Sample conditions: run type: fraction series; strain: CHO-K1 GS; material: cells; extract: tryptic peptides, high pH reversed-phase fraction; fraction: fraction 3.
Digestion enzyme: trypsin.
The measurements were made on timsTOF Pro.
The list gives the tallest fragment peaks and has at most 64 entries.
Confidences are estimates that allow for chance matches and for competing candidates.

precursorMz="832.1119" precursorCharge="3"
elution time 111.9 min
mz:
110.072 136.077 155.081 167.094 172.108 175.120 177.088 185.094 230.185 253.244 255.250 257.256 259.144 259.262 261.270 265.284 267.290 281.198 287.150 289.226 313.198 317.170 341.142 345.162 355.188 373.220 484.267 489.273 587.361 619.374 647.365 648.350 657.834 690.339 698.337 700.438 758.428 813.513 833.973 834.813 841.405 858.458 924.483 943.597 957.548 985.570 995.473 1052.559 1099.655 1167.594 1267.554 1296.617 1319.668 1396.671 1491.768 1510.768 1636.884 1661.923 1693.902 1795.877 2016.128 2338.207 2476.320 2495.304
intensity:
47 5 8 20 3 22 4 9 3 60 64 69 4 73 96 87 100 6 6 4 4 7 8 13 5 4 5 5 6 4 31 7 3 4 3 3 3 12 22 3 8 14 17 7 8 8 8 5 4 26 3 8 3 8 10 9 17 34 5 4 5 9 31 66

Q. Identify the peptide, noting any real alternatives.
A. (tmtpro)-SSPAPGGHGDQTLGDLLLTPTR
Probability correct: 0.99

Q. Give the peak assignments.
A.
- Imm-H, 110.072
- b4, 647.365
- b10, 1167.594
- y1, 175.120
- y18 2+, 924.483
- y15, 1636.884
- b7, 858.458
- y7, 813.513
- b13-H2O, 1491.768
- y9, 985.570
- b12, 1396.671
- b15 2+, 841.405
- y5, 587.361
- b9, 1052.559
- y16, 1693.902
- y2-NH3, 259.144
- y3, 373.220
- b12-NH3 2+, 690.339
- a4, 619.374
- y6, 700.438

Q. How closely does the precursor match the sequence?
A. With a calculated m/z of 832.1122, the error comes to -0.4 ppm.